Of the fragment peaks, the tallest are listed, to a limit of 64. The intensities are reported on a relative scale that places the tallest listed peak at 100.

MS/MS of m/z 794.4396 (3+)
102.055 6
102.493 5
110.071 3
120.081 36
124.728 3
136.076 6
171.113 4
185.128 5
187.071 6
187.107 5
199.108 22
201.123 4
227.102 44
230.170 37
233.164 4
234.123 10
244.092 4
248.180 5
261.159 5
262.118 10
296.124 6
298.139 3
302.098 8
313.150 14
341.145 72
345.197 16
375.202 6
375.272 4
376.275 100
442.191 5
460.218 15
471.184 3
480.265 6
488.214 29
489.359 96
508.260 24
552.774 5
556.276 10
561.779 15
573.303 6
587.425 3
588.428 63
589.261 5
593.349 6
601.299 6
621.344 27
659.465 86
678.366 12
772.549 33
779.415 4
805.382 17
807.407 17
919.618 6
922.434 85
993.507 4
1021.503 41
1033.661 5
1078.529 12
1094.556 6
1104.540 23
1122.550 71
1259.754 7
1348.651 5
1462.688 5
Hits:
1) [TMT6plex]-DYIGEDVTPENFLAVLK[TMT6plex] (99%)
Chemical formula: C104[13C]8H175N21[15N]2O33; Theoretical neutral mass: 2380.2932 Da; Error: +1.6 ppm; Intensity explained: 88%; Backbone bonds with an ion: 15 of 16; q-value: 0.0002; Protein's organism: Oreochromis niloticus; Order taken from the database: P9-E10
Ions assigned:
- immonium E, 102.055
- immonium F, 120.081
- immonium Y, 136.076
- int(IG), 171.113
- int(LA), 185.128
- int(GE), 187.071
- int(TP), 199.108
- int(VT), 201.123
- int(PE), 227.102
- tag ion, 230.170
- int(FL-CO), 233.164
- int(NF-CO), 234.123
- int(EN), 244.092
- int(FL), 261.159
- int(NF), 262.118
- int(GED), 302.098
- int(PEN), 341.145
- b1, 345.197
- int(NFL), 375.202
- y1, 376.275
- int(TPEN), 442.191
- a2, 480.265
- int(PENF), 488.214
- y2, 489.359
- b2, 508.260
- y3, 588.428
- a3, 593.349
- int(PENFL), 601.299
- b3, 621.344
- y4, 659.465
- b4, 678.366
- y5, 772.549
- a5, 779.415
- b5, 807.407
- y6, 919.618
- b6, 922.434
- a7, 993.507
- b7, 1021.503
- y7, 1033.661
- a8, 1094.556
- b8-H2O, 1104.540
- b8, 1122.550
- y9, 1259.754
- b10, 1348.651
- b11, 1462.688

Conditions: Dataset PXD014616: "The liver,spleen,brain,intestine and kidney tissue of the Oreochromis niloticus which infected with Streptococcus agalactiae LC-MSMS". The sample comes from Oreochromis niloticus niloticus. Recorded for this sample: fraction: 10. Digestion enzyme: trypsin. The spectra come from Q Exactive, and fragmentation was by HCD.